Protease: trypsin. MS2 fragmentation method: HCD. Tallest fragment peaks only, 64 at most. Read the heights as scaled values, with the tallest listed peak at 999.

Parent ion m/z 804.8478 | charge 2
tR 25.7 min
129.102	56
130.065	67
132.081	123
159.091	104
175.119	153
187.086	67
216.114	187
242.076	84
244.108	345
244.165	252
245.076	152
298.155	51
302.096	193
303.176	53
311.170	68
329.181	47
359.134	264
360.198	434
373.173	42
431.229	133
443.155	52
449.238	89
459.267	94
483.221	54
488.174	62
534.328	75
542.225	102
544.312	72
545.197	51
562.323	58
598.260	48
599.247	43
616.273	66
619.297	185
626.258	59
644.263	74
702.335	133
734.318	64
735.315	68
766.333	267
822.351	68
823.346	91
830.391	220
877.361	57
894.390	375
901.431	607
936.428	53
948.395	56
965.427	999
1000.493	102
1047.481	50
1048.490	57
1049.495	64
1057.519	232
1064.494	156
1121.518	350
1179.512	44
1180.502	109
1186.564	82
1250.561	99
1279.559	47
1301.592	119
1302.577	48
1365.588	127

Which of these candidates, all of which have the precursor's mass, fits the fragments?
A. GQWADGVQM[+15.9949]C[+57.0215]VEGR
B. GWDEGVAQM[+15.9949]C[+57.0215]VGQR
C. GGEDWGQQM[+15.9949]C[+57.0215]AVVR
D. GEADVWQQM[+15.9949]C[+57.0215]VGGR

B.

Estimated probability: 99%
What each peak is:
imm. W: 159.091
y_1: 175.119
a_2: 216.114
b_2: 244.108
DE internal: 245.076
DEG internal: 302.096
y_2: 303.176
b_3: 359.134
y_3: 360.198
y_4: 459.267
y_8^2: 483.221
b_4: 488.174
b_5: 545.197
a_6: 616.273
y_5: 619.297
b_6-H2O: 626.258
b_6: 644.263
y_6-CH4SO: 702.335
y_6: 766.333
y_7-CH4SO: 830.391
y_7-NH3: 877.361
y_7: 894.390
y_8-CH4SO: 901.431
y_8-NH3: 948.395
y_8: 965.427
y_9-CH4SO: 1000.493
y_10-CH4SO: 1057.519
y_9: 1064.494
y_10: 1121.518
y_11-CH4SO: 1186.564
y_11: 1250.561
y_12-CH4SO: 1301.592
y_12: 1365.588